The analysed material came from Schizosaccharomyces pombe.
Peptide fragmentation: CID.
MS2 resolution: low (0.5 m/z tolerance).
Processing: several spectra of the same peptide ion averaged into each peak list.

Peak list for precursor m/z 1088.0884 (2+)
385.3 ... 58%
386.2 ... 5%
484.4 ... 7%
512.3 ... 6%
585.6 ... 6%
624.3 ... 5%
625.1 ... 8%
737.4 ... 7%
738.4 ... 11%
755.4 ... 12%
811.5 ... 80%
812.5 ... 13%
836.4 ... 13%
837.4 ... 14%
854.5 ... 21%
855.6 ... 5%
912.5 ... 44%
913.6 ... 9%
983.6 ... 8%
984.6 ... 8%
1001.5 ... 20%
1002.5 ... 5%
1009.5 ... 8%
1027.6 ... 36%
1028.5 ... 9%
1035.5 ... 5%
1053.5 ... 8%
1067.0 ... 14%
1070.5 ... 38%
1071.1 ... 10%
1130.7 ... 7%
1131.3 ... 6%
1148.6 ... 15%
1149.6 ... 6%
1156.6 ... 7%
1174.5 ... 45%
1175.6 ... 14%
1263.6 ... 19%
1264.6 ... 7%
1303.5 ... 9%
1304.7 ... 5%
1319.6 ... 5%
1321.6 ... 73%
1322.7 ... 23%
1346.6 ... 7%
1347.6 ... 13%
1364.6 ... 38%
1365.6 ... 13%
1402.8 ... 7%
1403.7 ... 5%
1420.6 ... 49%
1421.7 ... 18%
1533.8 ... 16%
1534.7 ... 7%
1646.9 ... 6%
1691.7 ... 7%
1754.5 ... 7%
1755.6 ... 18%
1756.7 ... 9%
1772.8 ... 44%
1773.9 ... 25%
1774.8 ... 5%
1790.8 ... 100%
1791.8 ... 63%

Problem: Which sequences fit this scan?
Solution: QLTDALIVFFDTPETVPLR (confidence 0.99)

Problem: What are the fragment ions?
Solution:
1790.8: b16
811.5: y7
1321.6: y11
1791.8: b16 iso1
385.3: y3
1420.6: y12
1174.5: y10
912.5: y8
1772.8: b16-H2O
1364.6: b12
1027.6: y9
1322.7: y11 iso1
854.5: b8
1001.5: b9
1263.6: b11
1421.7: y12 iso1
1533.8: y13
1148.6: b10
1175.6: y10 iso1
837.4: b8-NH3
812.5: y7 iso1
836.4: b8-H2O
1365.6: b12 iso1
1347.6: b12-NH3
755.4: b7
738.4: b7-NH3
1303.5: y11-H2O
1028.5: y9 iso1
913.6: y8 iso1
983.6: b9-H2O
625.1: b6-NH3
1009.5: y9-H2O
1691.7: b15
1156.6: y10-H2O
737.4: b7-H2O
1346.6: b12-H2O
1534.7: y13 iso1
484.4: y4
1130.7: b10-H2O
1264.6: b11 iso1
1402.8: y12-H2O
1149.6: b10 iso1
1646.9: y14
512.3: b5-NH3
1002.5: b9 iso1
386.2: y3 iso1
624.3: b6-H2O
855.6: b8 iso1

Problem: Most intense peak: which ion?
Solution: The ion at m/z 1790.8 is b16, corresponding to the first 16 residues (QLTDALIVFFDTPETV), charge 1+.

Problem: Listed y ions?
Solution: y3, y4, y7, y8, y9, y10, y11, y12, y13 and y14.